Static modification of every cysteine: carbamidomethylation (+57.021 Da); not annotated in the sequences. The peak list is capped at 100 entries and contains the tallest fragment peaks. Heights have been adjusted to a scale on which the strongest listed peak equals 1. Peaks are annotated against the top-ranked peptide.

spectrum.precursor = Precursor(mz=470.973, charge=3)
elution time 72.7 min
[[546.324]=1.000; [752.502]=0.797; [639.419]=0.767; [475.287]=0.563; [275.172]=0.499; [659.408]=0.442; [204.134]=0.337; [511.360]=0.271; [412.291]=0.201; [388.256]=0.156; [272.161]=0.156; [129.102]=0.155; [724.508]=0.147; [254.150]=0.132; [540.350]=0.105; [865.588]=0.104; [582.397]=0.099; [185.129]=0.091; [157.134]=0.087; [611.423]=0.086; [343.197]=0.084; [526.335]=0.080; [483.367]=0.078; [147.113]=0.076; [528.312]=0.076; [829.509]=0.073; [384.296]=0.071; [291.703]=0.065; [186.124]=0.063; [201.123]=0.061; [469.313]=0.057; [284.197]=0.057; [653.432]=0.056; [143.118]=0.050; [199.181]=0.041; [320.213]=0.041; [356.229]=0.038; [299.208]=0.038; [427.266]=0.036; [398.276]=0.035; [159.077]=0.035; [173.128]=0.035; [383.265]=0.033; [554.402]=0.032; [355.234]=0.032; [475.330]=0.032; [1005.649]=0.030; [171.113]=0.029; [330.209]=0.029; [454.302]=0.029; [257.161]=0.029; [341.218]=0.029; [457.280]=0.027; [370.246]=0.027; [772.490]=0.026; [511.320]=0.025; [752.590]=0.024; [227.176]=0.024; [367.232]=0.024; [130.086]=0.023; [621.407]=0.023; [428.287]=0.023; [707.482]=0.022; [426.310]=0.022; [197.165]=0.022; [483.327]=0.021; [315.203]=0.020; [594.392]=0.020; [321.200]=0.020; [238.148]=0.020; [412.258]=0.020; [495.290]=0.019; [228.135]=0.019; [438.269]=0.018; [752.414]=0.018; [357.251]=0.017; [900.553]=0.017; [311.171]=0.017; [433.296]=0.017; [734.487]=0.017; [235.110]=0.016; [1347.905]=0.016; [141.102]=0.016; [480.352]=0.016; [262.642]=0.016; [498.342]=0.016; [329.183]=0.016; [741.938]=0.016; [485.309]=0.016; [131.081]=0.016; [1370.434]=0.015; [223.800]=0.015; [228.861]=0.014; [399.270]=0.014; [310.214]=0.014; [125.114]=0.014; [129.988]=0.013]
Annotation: 147.113 is y1 +K | 204.134 is y2 +G | 275.172 is y3 +A | 388.256 is y4 +L | 475.287 is y5 +S | 238.148 is y5^2 | 546.324 is y6 +A | 659.408 is y7 +L | 330.209 is y7^2 | 772.490 is y8 +L | 829.509 is y9 +G | 900.553 is y10 +A | 186.124 is b2 +KG | 299.208 is b3 +L | 412.291 is b4 +I | 511.360 is b5 +V | 582.397 is b6 +A | 291.703 is b6^2 | 639.419 is b7 +G | 320.213 is b7^2 | 752.502 is b8 +L | 865.588 is b9 +L | 433.296 is b9^2 | 129.102 is y1-18 | 130.086 is y1-17 | 257.161 is y3-18 | 370.246 is y4-18 | 457.280 is y5-18 | 528.312 is y6-18 | 321.200 is y7-18^2 | 141.102 is b3-18^2 | 621.407 is b7-18 | 734.487 is b8-18 | 1005.649 is b11-18 | 384.296 is a4 | 483.367 is a5 | 554.402 is a6 | 611.423 is a7 | 724.508 is a8 | 131.081 is int AS-28 | 143.118 is int GL-28 | 157.134 is int LA-28 | 159.077 is int AS | 171.113 is int GL | 173.128 is int SL-28 | 185.129 is int LA | 199.181 is int LI-28 | 201.123 is int SL | 227.176 is int LI | 228.135 is int VAG | 254.150 is int LAS-18 | 272.161 is int LAS | 284.197 is int GLI | 329.183 is int SLAG | 341.218 is int IVAG | 343.197 is int ASLA | 355.234 is int AGLL | 383.265 is int GLIV
First choice: KGLIVAGLLASLAGK (confident)
Modified residues: none
Formula: C65H119N17O17
Monoisotopic mass: 1409.8970 Da
Intensity explained: 88%
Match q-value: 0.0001
Source protein: Aminotransferase class V-fold PLP-dependent enzyme (GQ588_14475, A0A857DK66)
Organism: Dehalobacter restrictus
Measured neutral mass: 1409.897 Da

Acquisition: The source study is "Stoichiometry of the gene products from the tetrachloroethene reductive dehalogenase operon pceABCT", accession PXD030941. Sample organism: Dehalobacter restrictus. The peptides come from proteins digested with trypsin. For these measurements the instrument was Orbitrap Exploris 480 and fragmentation was done by HCD.